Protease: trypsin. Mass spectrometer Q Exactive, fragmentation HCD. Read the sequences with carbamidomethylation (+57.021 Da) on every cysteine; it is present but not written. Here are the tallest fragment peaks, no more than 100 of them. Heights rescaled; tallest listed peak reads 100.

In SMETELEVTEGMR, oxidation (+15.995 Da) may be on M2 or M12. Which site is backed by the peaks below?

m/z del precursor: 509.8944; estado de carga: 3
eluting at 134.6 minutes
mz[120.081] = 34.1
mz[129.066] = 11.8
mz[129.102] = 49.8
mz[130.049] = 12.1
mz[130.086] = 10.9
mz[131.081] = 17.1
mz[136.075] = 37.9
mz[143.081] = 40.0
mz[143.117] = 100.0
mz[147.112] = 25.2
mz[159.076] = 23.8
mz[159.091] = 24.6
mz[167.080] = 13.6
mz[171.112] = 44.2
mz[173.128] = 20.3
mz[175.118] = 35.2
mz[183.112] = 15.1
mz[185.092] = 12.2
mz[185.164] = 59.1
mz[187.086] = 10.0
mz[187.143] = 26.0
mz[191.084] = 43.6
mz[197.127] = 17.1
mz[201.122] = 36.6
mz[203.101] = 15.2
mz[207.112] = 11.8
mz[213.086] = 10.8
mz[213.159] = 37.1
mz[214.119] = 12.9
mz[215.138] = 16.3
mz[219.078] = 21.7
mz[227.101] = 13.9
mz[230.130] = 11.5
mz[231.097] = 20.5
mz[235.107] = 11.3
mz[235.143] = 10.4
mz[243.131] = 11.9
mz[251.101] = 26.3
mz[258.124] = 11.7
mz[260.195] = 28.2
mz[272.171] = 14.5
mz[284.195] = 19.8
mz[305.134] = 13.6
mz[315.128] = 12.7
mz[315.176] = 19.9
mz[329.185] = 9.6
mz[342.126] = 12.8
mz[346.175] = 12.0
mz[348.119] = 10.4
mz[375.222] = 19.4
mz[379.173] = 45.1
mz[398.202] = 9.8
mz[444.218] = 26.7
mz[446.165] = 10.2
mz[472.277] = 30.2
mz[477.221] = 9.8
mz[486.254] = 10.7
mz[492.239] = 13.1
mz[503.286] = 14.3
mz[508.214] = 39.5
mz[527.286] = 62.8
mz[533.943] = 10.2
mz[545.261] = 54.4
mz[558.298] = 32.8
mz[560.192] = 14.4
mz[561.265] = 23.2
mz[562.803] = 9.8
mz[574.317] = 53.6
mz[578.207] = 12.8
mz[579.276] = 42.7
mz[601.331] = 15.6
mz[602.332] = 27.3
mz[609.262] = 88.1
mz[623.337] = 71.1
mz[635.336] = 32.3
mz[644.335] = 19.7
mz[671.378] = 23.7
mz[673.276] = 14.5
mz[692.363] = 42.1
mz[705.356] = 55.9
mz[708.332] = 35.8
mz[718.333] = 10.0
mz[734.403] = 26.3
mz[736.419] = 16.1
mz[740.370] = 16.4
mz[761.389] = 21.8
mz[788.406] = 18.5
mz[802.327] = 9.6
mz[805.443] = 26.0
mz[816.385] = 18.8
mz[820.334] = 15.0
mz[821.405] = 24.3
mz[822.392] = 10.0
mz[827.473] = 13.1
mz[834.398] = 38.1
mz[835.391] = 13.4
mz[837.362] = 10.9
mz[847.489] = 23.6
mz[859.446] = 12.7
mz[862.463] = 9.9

With the modification at M12, the peptide reads SMETELEVTEGM(+15.99)R. Putting the modification on M12 matches y3 at 379.173, y4 at 508.214 and y5 at 609.262; putting it on M2 does not.

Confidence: firm, 99%
Peak assignments: 175.118 is y1 | 191.084 is a2 | 219.078 is b2 | 305.134 is y5++ | 315.176 is y3-CH4SO | 348.119 is b3 | 379.173 is y3 | 444.218 is y4-CH4SO | 508.214 is y4 | 545.261 is y5-CH4SO | 560.192 is b5-H2O | 578.207 is b5 | 609.262 is y5 | 644.335 is y6-CH4SO | 673.276 is b6-H2O | 708.332 is y6 | 802.327 is b7-H2O | 820.334 is b7 | 837.362 is y7